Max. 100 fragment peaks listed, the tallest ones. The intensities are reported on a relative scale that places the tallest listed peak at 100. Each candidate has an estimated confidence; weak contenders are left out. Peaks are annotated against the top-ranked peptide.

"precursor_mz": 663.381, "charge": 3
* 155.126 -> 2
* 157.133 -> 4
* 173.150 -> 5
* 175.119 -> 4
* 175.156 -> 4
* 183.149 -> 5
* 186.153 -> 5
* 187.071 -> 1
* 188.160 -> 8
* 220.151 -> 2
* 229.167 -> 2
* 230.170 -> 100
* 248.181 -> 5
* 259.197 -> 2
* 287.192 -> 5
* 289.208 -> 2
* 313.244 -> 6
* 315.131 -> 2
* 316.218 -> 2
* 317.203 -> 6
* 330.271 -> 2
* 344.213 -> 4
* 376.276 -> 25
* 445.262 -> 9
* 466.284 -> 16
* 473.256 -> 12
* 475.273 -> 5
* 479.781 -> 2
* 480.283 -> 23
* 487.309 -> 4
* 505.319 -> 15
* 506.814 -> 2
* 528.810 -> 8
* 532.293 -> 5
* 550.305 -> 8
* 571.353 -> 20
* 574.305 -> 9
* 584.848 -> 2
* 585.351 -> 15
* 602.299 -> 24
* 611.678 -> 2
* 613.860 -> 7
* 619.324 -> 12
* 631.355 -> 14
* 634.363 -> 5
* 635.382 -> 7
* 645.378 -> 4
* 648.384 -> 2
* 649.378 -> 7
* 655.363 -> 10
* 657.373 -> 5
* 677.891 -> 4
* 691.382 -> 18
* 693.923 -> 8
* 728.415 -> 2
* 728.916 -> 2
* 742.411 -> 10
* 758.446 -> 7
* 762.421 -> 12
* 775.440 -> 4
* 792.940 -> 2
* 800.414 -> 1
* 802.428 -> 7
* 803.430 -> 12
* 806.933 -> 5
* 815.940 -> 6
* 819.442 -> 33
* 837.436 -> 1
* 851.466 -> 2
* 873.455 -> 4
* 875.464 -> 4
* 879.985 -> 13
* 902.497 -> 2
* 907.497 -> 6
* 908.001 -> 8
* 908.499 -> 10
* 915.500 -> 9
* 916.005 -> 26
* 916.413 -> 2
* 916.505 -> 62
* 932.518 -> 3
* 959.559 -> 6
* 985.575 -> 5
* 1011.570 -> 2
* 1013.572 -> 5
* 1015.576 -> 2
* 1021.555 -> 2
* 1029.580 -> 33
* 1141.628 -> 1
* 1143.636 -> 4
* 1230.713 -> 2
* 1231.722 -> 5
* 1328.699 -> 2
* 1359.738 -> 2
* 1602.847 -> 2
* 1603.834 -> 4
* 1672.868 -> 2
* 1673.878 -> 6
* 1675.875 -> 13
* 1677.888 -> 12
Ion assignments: 376.276: y1; 505.319: y2; 634.363: y3; 691.382: y4; 762.421: y5; 819.442: y6; 932.518: y7; 1029.580: y8; 693.923: y9 2+; 758.446: y10 2+; 287.192: b1; 344.213: b2; 473.256: b3; 602.299: b4; 959.559: b5; 480.283: b5 2+; 528.810: b6 2+; 585.351: b7 2+; 613.860: b8 2+; 649.378: b9 2+; 677.891: b10 2+; 742.411: b11 2+; 806.933: b12 2+; 487.309: y2-H2O; 915.500: y7-NH3; 1011.570: y8-H2O; 259.197: a1; 316.218: a2; 445.262: a3; 574.305: a4; 657.373: parent-H2O 3+; 315.131: int. GAGE; 230.170: cleaved tag
Peptide matches:
- (tmt)-GGEEK(tmt)PIGAGEEK(tmt) (prob. 0.99)
Theoretical neutral mass: 1987.1195 Da; Explained intensity: 51%; Bond coverage: 12 of 12; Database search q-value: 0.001; From protein: Threonine--tRNA ligase 1, cytoplasmic (TARS1, P26639); Organism: Homo sapiens; Precursor neutral mass: 1987.121 Da

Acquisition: Derived from Homo sapiens. Proteins were proteolysed with trypsin. Acquisition details: instrument Q Exactive, fragmentation HCD.